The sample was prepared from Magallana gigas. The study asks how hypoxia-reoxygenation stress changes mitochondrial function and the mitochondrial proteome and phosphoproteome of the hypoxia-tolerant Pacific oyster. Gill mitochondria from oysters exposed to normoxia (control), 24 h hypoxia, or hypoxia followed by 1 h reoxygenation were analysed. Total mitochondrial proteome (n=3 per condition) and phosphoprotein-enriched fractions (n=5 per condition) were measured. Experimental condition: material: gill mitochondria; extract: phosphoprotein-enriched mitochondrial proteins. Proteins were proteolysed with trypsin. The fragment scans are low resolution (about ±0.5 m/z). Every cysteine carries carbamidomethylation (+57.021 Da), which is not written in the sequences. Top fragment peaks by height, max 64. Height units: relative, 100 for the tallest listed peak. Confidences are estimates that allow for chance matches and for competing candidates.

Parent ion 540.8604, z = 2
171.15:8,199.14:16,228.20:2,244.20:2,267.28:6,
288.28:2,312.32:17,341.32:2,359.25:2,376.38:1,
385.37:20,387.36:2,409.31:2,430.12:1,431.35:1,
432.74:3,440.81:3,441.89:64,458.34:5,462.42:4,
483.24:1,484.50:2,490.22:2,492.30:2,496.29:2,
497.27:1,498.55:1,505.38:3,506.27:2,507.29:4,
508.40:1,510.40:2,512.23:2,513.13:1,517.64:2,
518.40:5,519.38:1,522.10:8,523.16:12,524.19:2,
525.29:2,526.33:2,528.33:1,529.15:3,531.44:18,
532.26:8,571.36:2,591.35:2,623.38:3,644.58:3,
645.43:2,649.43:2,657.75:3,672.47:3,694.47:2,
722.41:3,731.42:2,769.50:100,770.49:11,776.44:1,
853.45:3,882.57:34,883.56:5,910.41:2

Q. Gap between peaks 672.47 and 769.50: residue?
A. Taking the difference yields 97.03, in agreement with proline (P), residue mass 97.05.

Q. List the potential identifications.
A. VVLPTLAVIR
Probability correct: 0.99

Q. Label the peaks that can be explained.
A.
458.34: y4+
672.47: y6+
769.50: y7+
385.37: y7++
882.57: y8+
441.89: y8++
199.14: b2+
312.32: b3+
510.40: b5+
623.38: b6+
694.47: b7+
492.30: b5-H2O+
171.15: a2+
770.49: y7+ M+1
883.56: y8+ M+1

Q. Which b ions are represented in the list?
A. b2, b3, b5, b6 and b7.

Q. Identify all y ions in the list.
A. y4, y6, y7 and y8.

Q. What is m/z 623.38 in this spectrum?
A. The ion observed at m/z 623.38 is b6+. It represents the first 6 residues (VVLPTL), charge 1+.